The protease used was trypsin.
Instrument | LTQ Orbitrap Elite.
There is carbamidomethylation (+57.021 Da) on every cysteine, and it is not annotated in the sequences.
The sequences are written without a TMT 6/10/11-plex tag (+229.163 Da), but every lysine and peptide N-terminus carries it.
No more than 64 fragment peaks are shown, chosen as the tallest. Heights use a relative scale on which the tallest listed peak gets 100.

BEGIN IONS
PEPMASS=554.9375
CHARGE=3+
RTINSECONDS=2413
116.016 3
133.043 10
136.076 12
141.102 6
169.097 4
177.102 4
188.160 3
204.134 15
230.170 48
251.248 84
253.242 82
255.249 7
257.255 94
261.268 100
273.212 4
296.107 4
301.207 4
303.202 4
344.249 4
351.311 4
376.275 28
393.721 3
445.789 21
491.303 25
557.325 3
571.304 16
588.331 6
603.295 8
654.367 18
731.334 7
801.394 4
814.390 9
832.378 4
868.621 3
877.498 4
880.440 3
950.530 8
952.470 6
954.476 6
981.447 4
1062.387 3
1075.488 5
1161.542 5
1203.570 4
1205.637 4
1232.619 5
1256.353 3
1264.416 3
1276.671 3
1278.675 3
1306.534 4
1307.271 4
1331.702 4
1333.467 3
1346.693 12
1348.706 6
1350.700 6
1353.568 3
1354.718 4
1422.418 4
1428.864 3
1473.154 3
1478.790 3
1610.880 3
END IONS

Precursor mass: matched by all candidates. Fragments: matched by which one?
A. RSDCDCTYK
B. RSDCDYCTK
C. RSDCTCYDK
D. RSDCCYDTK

RSDCTCYDK, choice C. Counting the matched b and y ions gives 3 for A, 3 for B, 5 for C and 3 for D.

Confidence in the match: 0.99
Fragment ions:
- whole tag, 230.17
- y1, 376.28
- y2, 491.30
- y3, 654.37
- b3-NH3, 571.30
- Imm-Y, 136.08
- Imm-C(cam), 133.04
- y4, 814.39
- b4-NH3, 731.33
- b3, 588.33
- b5-NH3, 832.38